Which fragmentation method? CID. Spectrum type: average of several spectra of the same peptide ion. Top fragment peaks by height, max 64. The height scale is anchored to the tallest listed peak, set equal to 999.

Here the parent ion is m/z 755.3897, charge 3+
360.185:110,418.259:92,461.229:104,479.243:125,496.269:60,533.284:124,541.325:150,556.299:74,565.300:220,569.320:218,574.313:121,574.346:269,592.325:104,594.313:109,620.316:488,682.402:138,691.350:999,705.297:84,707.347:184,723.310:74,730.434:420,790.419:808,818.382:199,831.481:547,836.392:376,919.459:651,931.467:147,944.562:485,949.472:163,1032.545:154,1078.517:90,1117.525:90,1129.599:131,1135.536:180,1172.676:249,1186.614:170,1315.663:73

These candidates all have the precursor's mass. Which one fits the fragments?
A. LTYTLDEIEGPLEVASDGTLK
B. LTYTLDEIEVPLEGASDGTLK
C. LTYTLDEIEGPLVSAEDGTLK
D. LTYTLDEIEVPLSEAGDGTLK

The answer is LTYTLDEIEGPLEVASDGTLK, option A. The counts of b and y ions that match are 18 for A, 12 for B, 15 for C and 11 for D.

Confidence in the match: 99%
Fragment annotation: 418.259 -> y4, 533.284 -> y5, 620.316 -> y6, 691.350 -> y7, 790.419 -> y8, 919.459 -> y9, 1032.545 -> y10, 1129.599 -> y11, 565.300 -> y11^2, 1186.614 -> y12, 1315.663 -> y13, 479.243 -> b4, 592.325 -> b5, 707.347 -> b6, 836.392 -> b7, 949.472 -> b8, 1078.517 -> b9, 1135.536 -> b10, 556.299 -> y11-H2O^2, 360.185 -> b3-H2O, 461.229 -> b4-H2O, 574.313 -> b5-H2O, 818.382 -> b7-H2O, 931.467 -> b8-H2O, 1117.525 -> b10-H2O